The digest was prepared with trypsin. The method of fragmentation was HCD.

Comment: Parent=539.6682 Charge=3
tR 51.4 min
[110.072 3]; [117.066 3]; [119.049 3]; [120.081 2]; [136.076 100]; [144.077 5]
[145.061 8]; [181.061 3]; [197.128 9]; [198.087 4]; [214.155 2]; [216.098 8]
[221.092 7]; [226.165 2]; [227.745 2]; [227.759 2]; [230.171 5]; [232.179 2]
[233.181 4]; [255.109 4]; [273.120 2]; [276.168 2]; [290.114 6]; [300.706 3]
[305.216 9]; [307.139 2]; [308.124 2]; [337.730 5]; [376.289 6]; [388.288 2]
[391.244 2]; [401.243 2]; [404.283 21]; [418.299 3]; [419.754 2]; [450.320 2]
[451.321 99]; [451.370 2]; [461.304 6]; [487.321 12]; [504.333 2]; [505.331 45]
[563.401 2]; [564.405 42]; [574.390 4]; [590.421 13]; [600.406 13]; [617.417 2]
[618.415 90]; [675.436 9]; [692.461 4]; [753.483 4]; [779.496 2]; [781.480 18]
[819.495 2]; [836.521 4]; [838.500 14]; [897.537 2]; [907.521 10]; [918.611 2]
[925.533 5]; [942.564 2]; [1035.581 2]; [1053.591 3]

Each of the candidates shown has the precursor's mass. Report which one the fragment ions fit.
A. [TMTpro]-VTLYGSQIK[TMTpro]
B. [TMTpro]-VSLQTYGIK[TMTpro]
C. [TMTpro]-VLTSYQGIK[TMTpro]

Final answer: A, [TMTpro]-VTLYGSQIK[TMTpro].

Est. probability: 99%
Peaks accounted for: y1 +K[TMTpro] = 451.321, y1^2+ = 226.165, y2 +I = 564.405, y3 +Q = 692.461, y4 +S = 779.496, y5 +G = 836.521, b1 +[TMTpro]-V = 404.283, b2 +T = 505.331, b3 +L = 618.415, b4 +Y = 781.480, b5 +G = 838.500, b6 +S = 925.533, b7 +Q = 1053.591, y3-NH3 = 675.436, y5-NH3 = 819.495, b2-H2O = 487.321, b3-H2O = 600.406, b6-H2O = 907.521, b7-H2O = 1035.581, a1 = 376.289, a3 = 590.421, a4 = 753.483, a6 = 897.537, GS-CO internal = 117.066, GS internal = 145.061, SQ-H2O internal = 198.087, SQ internal = 216.098, YG internal = 221.092, GSQ-H2O internal = 255.109, GSQ internal = 273.120, YGS-H2O internal = 290.114, YGS internal = 308.124, imm(Y) = 136.076, tag ion = 305.216